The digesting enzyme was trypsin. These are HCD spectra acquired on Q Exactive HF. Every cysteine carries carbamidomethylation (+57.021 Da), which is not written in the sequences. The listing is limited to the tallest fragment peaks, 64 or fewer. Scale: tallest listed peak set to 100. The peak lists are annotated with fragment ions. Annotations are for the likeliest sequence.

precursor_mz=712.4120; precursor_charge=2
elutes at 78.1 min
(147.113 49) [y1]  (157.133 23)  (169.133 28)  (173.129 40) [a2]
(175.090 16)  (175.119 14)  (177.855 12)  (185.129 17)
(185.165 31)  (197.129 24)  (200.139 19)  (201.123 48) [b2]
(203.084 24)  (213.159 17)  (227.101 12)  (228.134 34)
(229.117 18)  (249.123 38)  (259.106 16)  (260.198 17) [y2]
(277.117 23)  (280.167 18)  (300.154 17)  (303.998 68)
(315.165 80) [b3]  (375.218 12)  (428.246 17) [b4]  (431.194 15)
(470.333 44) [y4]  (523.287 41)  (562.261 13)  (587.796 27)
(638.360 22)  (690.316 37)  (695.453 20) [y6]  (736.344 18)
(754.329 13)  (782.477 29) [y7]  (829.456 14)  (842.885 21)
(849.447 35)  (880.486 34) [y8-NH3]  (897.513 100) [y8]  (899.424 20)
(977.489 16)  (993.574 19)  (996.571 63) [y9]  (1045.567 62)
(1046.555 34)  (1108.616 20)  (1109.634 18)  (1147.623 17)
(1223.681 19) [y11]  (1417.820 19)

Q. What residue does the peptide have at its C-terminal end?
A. K, lysine.

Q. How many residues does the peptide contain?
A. Peptide length = 13 residues.

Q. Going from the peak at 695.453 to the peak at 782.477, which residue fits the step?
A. Spacing 87.024 -> serine (S), residue mass 87.032.

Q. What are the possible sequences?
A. SLNLVDSPQPLLK
Chance of being right: 0.99

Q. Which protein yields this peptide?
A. Phosphorylase b kinase regulatory subunit (PHKA2, F1MJI8), residues 926 to 938.

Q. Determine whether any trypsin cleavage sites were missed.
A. Missed cleavages: none.

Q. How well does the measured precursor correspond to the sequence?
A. Since the calculated m/z is 712.4114, the error works out to +0.9 ppm.

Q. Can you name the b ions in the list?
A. b2, b3 and b4.